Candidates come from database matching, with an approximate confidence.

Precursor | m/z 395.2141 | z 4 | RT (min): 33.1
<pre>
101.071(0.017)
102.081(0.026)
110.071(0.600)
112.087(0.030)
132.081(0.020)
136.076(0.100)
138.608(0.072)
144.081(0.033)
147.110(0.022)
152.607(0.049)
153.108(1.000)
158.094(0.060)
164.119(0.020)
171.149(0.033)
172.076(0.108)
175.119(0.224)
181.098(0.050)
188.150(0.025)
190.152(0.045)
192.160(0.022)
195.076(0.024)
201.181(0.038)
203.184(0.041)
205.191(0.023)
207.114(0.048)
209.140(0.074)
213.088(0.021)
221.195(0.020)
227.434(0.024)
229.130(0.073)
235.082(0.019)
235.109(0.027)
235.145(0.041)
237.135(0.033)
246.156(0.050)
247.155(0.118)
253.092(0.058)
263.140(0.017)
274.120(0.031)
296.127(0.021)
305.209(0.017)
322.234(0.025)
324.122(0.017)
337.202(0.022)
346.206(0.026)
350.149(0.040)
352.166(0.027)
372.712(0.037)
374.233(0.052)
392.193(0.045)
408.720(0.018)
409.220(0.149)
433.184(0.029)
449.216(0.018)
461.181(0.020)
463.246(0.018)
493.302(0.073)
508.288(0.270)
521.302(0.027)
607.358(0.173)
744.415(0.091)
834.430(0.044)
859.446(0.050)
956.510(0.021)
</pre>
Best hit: (itraq8)-S(-h2o)FTPDHVVYAR
Match confidence: 0.80
Also possible: (itraq8)-SFT(-h2o)PDHVVYAR - 0.10
The fragments leave the site open.
Fragment matches (best match): 110.07 immonium H, 508.29 y4+, 175.12 y1+, 607.36 y5+, 409.22 y3+, 136.08 immonium Y, 744.42 y6+, 209.14 internal HV-CO, 229.13 y2-NH3+, 158.09 y1-NH3+, 253.09 internal DH, 374.23 b1+, 246.16 y2+, 859.45 y7+, 207.11 internal YA-CO, 392.19 y3-NH3+, 834.43 b5+, 235.15 internal VY-CO, 350.15 internal PDH, 372.71 y6++, 237.14 internal HV, 112.09 immonium R-NH3, 235.11 internal YA, 521.30 b2+, 213.09 internal PD, 449.22 internal PDHV, 263.14 internal VY

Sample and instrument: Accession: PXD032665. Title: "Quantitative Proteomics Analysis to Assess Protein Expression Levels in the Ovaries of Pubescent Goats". The sample material stems from Capra hircus. Sample details: strain: Anhui white goat; material: ovary; itraq mix: prepubertal and pubertal ovaries. Proteins were proteolysed with trypsin. Acquisition was done on Q Exactive HF.